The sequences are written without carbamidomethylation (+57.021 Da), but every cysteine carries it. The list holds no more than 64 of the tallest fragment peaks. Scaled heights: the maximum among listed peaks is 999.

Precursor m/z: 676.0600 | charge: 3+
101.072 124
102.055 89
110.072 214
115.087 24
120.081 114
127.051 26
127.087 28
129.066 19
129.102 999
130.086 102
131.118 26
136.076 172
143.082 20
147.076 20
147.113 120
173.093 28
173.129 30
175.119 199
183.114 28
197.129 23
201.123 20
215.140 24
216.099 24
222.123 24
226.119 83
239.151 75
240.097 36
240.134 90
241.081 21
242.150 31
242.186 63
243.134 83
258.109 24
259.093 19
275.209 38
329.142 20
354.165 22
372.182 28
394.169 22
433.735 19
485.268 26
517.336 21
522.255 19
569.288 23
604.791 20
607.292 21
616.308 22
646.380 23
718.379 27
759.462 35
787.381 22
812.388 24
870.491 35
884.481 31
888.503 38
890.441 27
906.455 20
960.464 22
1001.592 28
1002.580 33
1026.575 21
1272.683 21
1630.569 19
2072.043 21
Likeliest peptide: LKQKQQEAALELEELKK
Estimated probability: 99%
Next best: -
PTMs: none; Monoisotopic mass: 2025.1470 Da; Explained intensity: 47%; Bonds covered: 8 of 16; Protein's organism: Homo sapiens; Observed mass: 2025.158 Da; Order not shown by the fragments: L1-K2, Q3-A9, E14-L15
Matched peaks:
129.102 y1-H2O
101.072 imm. Q
147.113 y1
130.086 y1-NH3
102.055 imm. E
242.186 b2
275.209 y2
888.503 y7
759.462 y6
870.491 y7-H2O
884.481 y15-NH3²⁺
1001.592 y8
646.380 y5
517.336 y4
433.735 b7-NH3²⁺

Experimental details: Species sampled: Homo sapiens. Sample conditions: material: primary fibroblasts; treatment: untreated control; extract: nuclear protein fraction; method: LC-MS/MS Q Exactive, data-dependent, label-free. The peptides result from digestion with trypsin. Precursors were fragmented using HCD.